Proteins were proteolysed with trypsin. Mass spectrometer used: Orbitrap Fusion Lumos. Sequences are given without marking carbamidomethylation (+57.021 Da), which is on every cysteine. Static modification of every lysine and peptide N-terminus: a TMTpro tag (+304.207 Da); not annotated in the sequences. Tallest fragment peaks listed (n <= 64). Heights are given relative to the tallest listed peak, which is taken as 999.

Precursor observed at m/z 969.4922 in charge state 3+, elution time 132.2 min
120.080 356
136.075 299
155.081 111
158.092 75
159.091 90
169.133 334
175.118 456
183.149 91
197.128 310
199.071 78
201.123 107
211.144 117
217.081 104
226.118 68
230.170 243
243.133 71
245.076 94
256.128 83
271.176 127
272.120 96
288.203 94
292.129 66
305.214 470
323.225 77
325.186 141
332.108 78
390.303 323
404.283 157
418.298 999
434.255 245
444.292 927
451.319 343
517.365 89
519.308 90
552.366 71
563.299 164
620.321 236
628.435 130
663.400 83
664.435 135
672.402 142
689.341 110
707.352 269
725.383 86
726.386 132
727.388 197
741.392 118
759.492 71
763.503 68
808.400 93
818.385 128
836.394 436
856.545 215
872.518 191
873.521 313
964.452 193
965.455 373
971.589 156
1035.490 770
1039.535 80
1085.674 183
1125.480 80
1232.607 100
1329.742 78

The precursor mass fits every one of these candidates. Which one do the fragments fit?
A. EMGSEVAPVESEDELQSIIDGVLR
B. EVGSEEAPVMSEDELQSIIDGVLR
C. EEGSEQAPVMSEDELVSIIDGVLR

C, i.e. EEGSEQAPVMSEDELVSIIDGVLR. Matched ions (b and y): 6 for A, 6 for B and 13 for C.

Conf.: high, 99%
Matched peaks:
158.09: y1-NH3
175.12: y1
271.18: y2-NH3
288.20: y2
305.21: tag ion
332.11: int(SED)
434.26: b1
444.29: y4
563.30: b2
620.32: b3
672.40: y6
689.34: b4-H2O
707.35: b4
808.40: a5
818.39: b5-H2O
836.39: b5
872.52: y8
964.45: b6
971.59: y9
1035.49: b7